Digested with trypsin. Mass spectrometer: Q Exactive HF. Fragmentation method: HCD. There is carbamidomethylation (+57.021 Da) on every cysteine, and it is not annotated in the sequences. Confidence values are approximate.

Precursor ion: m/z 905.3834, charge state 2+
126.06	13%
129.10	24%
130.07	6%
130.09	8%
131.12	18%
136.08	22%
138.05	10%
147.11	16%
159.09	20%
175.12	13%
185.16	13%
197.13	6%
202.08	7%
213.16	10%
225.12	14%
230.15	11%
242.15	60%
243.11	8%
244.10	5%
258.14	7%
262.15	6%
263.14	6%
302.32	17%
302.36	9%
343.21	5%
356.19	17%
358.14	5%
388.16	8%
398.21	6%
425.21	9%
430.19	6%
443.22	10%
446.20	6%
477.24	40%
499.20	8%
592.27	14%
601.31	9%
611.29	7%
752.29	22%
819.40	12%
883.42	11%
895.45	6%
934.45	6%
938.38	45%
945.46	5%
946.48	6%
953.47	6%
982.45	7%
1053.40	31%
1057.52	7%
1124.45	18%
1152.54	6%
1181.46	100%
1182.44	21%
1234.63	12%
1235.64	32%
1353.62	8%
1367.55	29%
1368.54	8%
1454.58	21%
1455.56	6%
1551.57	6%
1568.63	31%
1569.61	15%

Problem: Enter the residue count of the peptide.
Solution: The peptide is 16 residues long.

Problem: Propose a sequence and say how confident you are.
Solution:
1) IQNSWGADWCDGGTSR: 0.99

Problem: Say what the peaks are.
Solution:
y1 175.12
y2 262.15
y5 477.24
y6 592.27
y7 752.29
y8 938.38
y9 1053.40
y10 1124.45
y11 1181.46
y12 1367.55
y13 1454.58
y14 1568.63
b2 242.15
b3 356.19
b4 443.22
b2-17 225.12
b4-18 425.21
b5-18 611.29
NS internal 202.08
QN internal 243.11
GAD internal 244.10
NSW internal 388.16
W immonium 159.09

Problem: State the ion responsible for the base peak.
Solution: m/z 1181.46 is y11: the last 11 residues (GADWCDGGTSR), charge 1+.